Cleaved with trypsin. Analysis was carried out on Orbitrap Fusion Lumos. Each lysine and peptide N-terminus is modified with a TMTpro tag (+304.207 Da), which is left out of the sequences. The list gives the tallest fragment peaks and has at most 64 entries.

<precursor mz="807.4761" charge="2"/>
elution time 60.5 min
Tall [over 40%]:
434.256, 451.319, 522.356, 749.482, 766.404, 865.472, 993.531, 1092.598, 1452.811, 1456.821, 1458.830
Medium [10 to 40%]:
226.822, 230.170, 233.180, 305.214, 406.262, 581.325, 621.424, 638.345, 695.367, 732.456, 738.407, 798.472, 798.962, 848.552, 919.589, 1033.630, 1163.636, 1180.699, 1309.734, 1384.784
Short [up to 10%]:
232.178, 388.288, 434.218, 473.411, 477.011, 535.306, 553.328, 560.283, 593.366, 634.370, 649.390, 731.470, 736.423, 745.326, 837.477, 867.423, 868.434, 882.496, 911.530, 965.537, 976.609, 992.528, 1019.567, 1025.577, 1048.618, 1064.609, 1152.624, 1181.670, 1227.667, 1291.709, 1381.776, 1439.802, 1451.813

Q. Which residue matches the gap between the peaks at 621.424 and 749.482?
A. The interval measures 128.058 and matches glutamine (Q), residue mass 128.059.

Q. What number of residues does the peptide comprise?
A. Number of residues: 10.

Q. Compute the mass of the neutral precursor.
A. With 1.00728 as the proton mass, (m/z − 1.00728) × 2 = 1612.938 Da.

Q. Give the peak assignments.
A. tag ion = 305.21, a1 = 406.26, b1 = 434.26, y1 = 451.32, y2 = 522.36, a2 = 553.33, b2 = 581.33, y3 = 621.42, b3 = 638.35, b4 = 695.37, y4-H2O = 731.47, y4-NH3 = 732.46, a5 = 738.41, y4 = 749.48, b5 = 766.40, precursor-H2O^2 = 798.47, precursor-NH3^2 = 798.96, a6 = 837.48, y5 = 848.55, b6 = 865.47, y6 = 919.59, a7 = 965.54, y7 = 976.61, b7 = 993.53, y8 = 1033.63, a8 = 1064.61, b8 = 1092.60, b9 = 1163.64, y9 = 1180.70

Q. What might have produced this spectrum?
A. EFGGAVQVAK
Probability correct: 0.99

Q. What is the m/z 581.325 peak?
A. The peak at m/z 581.325 belongs to b2, i.e. the first 2 residues (EF), charge 1+.

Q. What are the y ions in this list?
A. y1, y2, y3, y4, y5, y6, y7, y8 and y9.

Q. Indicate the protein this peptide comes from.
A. Outer membrane lipoprotein carrier protein (lolA, Q6MGT0), residues 99 to 108.

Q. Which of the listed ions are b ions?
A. b1, b2, b3, b4, b5, b6, b7, b8 and b9.